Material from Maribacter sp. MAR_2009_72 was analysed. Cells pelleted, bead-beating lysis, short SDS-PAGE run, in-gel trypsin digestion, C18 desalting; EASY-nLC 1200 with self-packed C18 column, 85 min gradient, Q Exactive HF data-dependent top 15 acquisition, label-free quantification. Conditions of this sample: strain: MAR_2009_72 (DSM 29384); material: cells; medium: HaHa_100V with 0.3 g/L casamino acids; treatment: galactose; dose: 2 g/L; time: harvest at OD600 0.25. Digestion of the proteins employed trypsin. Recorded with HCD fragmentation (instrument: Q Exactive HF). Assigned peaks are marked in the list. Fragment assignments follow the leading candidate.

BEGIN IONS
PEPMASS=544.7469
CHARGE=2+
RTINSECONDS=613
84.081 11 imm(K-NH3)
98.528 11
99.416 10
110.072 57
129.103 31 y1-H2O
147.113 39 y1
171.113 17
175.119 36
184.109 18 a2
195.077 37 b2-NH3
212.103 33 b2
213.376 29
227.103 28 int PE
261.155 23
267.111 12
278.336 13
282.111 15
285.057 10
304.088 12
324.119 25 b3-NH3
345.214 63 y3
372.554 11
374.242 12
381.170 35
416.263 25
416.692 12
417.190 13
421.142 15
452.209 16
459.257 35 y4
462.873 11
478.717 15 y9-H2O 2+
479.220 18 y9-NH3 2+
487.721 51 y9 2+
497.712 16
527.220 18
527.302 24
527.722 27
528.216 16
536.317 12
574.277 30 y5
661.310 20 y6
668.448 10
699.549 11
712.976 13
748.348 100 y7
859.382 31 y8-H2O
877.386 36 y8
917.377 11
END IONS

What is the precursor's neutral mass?
1087.479 Da, i.e. (m/z − 1.00728) × 2.

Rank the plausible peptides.
NPESSDNPTK, 0.99

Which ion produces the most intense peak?
m/z 748.348 = y7; the last 7 residues (SSDNPTK), charge 1+.

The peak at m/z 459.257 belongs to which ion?
The peak at m/z 459.257 is the ion y4, which here means the last 4 residues (NPTK), charge 1+.

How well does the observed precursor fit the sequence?
m/z (calc) = 544.7464; error = +1.0 ppm.